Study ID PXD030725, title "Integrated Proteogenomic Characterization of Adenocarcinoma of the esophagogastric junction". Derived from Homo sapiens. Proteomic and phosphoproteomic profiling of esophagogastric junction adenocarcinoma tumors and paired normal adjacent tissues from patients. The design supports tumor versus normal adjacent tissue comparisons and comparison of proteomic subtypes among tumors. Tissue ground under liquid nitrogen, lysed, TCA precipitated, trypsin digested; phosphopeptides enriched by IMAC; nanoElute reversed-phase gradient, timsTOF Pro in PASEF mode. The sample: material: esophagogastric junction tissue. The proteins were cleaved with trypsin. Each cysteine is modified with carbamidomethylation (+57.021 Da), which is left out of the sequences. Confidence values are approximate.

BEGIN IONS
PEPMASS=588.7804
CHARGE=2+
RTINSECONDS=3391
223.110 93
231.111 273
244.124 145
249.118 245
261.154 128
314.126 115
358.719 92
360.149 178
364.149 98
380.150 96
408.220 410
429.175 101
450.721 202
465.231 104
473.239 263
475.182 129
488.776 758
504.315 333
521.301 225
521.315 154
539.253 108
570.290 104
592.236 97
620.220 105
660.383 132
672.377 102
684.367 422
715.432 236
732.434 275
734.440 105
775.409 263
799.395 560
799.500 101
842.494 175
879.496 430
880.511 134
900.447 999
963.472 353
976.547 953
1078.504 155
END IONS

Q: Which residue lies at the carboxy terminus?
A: Lysine, i.e. K.

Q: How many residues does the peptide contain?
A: 9 residues long.

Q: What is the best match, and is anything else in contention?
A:
* EFTDYLFNK [0.99]

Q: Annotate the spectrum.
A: 261.154 is y2, 408.220 is y3, 521.315 is y4, 684.367 is y5, 799.395 is y6, 900.447 is y7, 450.721 is y7++, 244.124 is y2-NH3, 360.149 is b3-H2O, 475.182 is b4-H2O, 249.118 is a2, 364.149 is internal FTD